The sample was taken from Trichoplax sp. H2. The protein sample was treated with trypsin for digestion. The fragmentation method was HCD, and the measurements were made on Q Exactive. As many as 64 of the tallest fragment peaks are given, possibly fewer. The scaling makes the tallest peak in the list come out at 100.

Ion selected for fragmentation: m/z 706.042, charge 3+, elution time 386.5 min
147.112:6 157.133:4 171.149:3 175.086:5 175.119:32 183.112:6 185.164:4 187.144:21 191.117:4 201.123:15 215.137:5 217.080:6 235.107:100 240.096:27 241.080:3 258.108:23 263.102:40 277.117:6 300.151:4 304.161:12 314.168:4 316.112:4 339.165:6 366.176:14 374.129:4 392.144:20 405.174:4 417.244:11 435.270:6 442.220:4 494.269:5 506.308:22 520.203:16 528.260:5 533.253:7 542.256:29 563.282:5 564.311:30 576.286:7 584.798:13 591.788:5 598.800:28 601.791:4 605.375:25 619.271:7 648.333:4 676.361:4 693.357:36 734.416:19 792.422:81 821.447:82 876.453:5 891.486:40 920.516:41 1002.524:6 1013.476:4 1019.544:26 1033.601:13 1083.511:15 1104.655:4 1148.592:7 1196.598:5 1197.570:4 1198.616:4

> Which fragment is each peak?
y1 175.119, y3 435.270, y4 506.308, y5 605.375, y6 734.416, y7 821.447, y8 920.516, y9 1033.601, b3 366.176, b4 494.269, b7^2 442.220, b9 1083.511, b9^2 542.256, b10 1196.598, b10^2 598.800, b11^2 648.333, b9-H2O^2 533.253, a2 201.123, int EAL 314.168

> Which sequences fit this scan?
{"DLHKPYEEALVSEVAFLR": "99%"}
Probable co-eluting peptide: DFEQVVEFIER (2+), giving b2 263.102, y2 304.161, b3 392.144, y3 417.244, b4 520.203, y4 564.311, b5 619.271, y5 693.357, y6 792.422, y7 891.486, y8 1019.544, y9 1148.592